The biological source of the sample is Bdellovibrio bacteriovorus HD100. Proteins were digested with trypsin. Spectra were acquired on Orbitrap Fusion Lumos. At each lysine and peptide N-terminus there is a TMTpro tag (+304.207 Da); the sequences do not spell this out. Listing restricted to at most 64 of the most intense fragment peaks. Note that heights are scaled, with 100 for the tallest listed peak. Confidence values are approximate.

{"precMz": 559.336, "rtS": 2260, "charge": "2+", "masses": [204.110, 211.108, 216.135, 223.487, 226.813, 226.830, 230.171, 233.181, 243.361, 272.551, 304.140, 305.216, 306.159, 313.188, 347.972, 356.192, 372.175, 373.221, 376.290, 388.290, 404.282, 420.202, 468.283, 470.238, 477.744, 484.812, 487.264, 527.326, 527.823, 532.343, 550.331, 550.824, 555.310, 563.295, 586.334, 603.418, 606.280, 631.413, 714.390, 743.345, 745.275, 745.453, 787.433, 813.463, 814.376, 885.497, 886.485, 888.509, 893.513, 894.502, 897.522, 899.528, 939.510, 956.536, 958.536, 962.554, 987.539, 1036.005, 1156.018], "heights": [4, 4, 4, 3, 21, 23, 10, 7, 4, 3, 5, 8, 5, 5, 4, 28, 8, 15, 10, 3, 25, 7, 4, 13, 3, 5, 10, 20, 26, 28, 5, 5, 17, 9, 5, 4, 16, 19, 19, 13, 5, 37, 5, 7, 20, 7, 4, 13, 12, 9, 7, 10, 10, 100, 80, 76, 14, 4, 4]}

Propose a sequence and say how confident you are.
VQVNPTR, 0.95

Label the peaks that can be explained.
cleaved tag (305.216), y3-NH3 (356.192), y3 (373.221), a1 (376.290), b1 (404.282), y4-NH3 (470.238), y4 (487.264), b2 (532.343), precursor-H2O++ (550.331), precursor-NH3++ (550.824), y5 (586.334), a3 (603.418), b3 (631.413), y6 (714.390), b4 (745.453)